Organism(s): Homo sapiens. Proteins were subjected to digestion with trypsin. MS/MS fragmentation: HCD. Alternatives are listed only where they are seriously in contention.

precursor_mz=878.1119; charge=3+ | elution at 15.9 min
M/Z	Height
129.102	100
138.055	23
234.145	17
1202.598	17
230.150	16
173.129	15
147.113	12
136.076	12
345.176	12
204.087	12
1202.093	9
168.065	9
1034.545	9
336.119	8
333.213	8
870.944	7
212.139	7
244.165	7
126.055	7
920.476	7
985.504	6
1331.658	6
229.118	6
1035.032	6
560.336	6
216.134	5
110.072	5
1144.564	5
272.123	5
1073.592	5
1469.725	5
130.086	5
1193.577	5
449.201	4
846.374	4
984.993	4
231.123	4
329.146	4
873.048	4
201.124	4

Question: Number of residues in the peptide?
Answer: 24 residues in total.

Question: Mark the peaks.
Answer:
147.113: y1
234.145: y2
333.213: y3
560.336: y6
1073.592: y10
1331.658: y12
870.944: y16^2
920.476: y17^2
984.993: y18^2
1034.545: y19^2
1144.564: y21^2
1202.093: y22^2
230.150: b2
345.176: b3
129.102: y1-18
130.086: y1-17
216.134: y2-18
1193.577: y22-17^2
212.139: b2-18
336.119: internal-DGY
449.201: internal-GYVE
110.072: Imm-H
136.076: Imm-Y
1202.598: y22^2+i

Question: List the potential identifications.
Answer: TKDGYVEVSGKHEEKQQEGGIVSK
Est. probability: 99%

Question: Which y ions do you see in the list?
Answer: y1, y2, y3, y6, y10, y12, y16, y17, y18, y19, y21 and y22.

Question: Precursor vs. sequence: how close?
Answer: The error is -0.1 ppm, given a calculated m/z of 878.1120.

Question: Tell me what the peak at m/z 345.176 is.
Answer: Identity of m/z 345.176: b3 - the first 3 residues (TKD), charge 1+.